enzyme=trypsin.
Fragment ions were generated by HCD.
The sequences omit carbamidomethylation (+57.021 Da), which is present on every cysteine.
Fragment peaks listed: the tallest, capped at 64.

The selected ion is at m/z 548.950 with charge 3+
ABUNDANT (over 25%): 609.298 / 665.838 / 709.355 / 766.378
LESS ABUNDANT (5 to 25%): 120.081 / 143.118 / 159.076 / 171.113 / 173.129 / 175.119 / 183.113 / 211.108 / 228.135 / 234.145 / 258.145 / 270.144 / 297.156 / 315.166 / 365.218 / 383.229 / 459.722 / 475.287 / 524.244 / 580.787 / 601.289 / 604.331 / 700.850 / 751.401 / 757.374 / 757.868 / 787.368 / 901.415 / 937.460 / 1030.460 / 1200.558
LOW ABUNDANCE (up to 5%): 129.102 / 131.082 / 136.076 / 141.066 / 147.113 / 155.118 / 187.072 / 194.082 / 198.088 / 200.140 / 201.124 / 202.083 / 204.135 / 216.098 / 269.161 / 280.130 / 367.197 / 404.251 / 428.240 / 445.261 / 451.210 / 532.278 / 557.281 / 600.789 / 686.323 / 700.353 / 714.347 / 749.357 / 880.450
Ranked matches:
1) LNSIGLENTEENRR, probability 99%
Modified residues: none; Chemical formula: C66H113N23O26; Calculated monoisotopic mass: 1643.8227 Da; Bond coverage: 9 of 13; Measured neutral mass: 1643.828 Da; Residues the ladder does not order: N8-E11, N12-R13
Peak labels:
m/z 175.12: y1
m/z 445.26: y3
m/z 459.72: y7++
m/z 524.24: y8++
m/z 580.79: y9++
m/z 609.30: y10++
m/z 665.84: y11++
m/z 709.36: y12++
m/z 766.38: y13++
m/z 228.14: b2
m/z 315.17: b3
m/z 428.24: y3-NH3
m/z 557.28: y4-NH3
m/z 686.32: y5-NH3
m/z 787.37: y6-NH3
m/z 901.42: y7-NH3
m/z 451.21: y7-NH3++
m/z 1030.46: y8-NH3
m/z 600.79: y10-NH3++
m/z 700.35: y12-H2O++
m/z 757.37: y13-H2O++
m/z 757.87: y13-NH3++
m/z 211.11: b2-NH3
m/z 297.16: b3-H2O
m/z 200.14: a2
m/z 143.12: int IG-CO
m/z 171.11: int IG
m/z 173.13: int SI-CO
m/z 183.11: int SI-H2O
m/z 198.09: int NT-H2O
m/z 201.12: int SI
m/z 202.08: int NS
m/z 216.10: int NT
m/z 258.15: int SIG
m/z 601.29: y10-NH3++ M+1
m/z 700.85: y12-H2O++ M+1